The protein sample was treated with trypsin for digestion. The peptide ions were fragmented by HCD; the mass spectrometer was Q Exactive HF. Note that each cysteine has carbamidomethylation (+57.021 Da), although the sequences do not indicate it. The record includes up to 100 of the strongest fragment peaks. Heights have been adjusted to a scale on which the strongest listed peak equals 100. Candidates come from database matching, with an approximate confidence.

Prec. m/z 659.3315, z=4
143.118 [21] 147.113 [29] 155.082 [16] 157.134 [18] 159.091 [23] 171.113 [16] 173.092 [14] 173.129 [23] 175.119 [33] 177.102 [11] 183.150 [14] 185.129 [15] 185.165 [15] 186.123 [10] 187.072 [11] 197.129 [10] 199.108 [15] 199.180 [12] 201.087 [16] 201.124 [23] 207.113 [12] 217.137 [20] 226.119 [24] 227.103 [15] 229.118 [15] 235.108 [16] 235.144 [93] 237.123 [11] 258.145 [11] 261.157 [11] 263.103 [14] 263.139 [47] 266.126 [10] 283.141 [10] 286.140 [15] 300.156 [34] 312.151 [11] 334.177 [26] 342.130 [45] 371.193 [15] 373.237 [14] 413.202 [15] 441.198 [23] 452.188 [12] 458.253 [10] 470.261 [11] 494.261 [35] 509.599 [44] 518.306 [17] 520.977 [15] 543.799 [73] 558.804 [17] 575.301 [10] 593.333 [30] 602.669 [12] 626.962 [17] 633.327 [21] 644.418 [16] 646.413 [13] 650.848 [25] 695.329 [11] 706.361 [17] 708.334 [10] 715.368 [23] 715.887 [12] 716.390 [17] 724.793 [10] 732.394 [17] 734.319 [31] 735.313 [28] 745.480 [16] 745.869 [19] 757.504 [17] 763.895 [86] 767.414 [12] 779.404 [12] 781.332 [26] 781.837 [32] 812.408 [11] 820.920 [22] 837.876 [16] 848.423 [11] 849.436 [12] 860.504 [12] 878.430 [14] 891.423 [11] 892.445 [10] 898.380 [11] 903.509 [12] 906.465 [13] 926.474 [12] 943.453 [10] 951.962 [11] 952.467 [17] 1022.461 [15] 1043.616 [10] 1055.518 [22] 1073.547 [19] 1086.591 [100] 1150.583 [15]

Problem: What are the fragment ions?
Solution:
y9+: 1086.591
a2+: 235.144
y13++: 763.895
y9++: 543.799
b2+: 263.139
internal-PED: 342.130
y13+++: 509.599
internal-ALD: 300.156
y1+: 175.119
y10++: 593.333
b3+: 334.177
y11++: 650.848
y12++: 715.368
internal-PEDV: 441.198
y14++: 820.920
b6+: 633.327
y16++ 13C: 952.467
y12-H2O++: 706.361
b7+: 732.394
y4+: 518.306
internal-DAV: 286.140
internal-ALDA: 371.193
y6++: 373.237
y15++: 878.430
y7+: 860.504
y14-NH3++: 812.408
y16++: 951.962
y16-NH3++: 943.453

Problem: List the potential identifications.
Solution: VYALDAVFDNPEDVPEDVKTNKR 0.99

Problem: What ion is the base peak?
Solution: Assignment for m/z 1086.591: y9+, i.e. the last 9 residues (PEDVKTNKR), charge 1+.

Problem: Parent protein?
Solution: Enoyl-[acyl-carrier-protein] reductase [NADH], chloroplastic (MOD1, Q9SLA8), residues 161 to 183 (not unique: other genes encoding it, 1).